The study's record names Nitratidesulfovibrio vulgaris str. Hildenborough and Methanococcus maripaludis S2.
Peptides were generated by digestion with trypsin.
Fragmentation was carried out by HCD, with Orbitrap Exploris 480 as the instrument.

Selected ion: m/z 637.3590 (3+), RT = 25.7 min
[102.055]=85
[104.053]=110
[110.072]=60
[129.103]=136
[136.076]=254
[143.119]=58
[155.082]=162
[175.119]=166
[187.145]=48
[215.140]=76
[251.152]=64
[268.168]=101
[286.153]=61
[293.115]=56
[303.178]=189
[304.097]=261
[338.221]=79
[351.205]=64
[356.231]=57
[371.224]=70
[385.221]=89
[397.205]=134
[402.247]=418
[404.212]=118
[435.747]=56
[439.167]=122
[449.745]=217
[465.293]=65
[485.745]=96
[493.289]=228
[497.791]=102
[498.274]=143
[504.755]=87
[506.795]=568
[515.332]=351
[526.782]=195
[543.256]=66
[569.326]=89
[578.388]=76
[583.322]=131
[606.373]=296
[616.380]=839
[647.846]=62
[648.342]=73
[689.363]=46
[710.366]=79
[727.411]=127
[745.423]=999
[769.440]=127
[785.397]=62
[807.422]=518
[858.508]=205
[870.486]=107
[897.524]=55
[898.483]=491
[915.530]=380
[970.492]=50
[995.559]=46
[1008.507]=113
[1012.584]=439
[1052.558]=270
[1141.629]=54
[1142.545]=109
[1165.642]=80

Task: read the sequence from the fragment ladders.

The 3+ precursor ion, m/z 637.3590, has neutral mass 1909.055 Da.

y series, read from the C-terminus, starting from water plus a proton (19.018):
y1 175.119: +156.101 = R
y2 303.178: +128.059 = Q
y3 402.247: +99.069 = V
y4 515.332: +113.085 = L/I
y5 616.380: +101.048 = T
y6 745.423: +129.043 = E
y7 858.508: +113.085 = L/I
y8 915.530: +57.022 = G
y9 1012.584: +97.054 = P
y10 1141.629: +129.045 = E
Delta mass, final y ion to intact peptide (MH+): 768.43 = residues left unassigned

In the b series, reading runs from the N-terminus and begins at a proton (1.007):
b? 356.231: +355.224 = residues left unassigned
b? 493.289: +137.058 = H
b? 606.373: +113.084 = L/I
b? 769.440: +163.067 = Y
b? 898.483: +129.043 = E
b? 1052.558: +154.075 = possibly G + P (order not shown)
b? 1165.642: +113.084 = L/I

Result: <355.224>HLYEPGLETLVQR, incomplete where a mass is shown. Each L may be isoleucine.

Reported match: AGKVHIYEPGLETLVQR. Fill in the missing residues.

- AGKV: calculated 355.222, observed 355.224
Its calculated mass is 1909.042 Da, and the precursor gives 1909.055.

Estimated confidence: 0.99
Fragment assignments: 102.055 = imm. E, 110.072 = imm. H, 136.076 = imm. Y, 155.082 = internal PG, 175.119 = y1, 187.145 = internal TL-28, 215.140 = internal TL, 251.152 = internal HI, 268.168 = internal PGL, 286.153 = y2-17, 293.115 = internal YE, 303.178 = y2, 338.221 = b4-18, 356.231 = b4, 385.221 = b7^2, 402.247 = y3, 449.745 = b8^2, 465.293 = a5, 493.289 = b5, 497.791 = y9-18^2, 498.274 = b9^2, 506.795 = y9^2, 515.332 = y4, 526.782 = b10^2, 543.256 = internal HIYE, 583.322 = b11^2, 606.373 = b6, 616.380 = y5, 647.846 = b12^2, 648.342 = b12^2 13C, 689.363 = b13-18^2, 727.411 = y6-18, 745.423 = y6, 769.440 = b7, 858.508 = y7, 870.486 = a8, 897.524 = y8-18, 898.483 = b8, 915.530 = y8, 995.559 = y9-17, 1012.584 = y9, 1052.558 = b10, 1141.629 = y10, 1165.642 = b11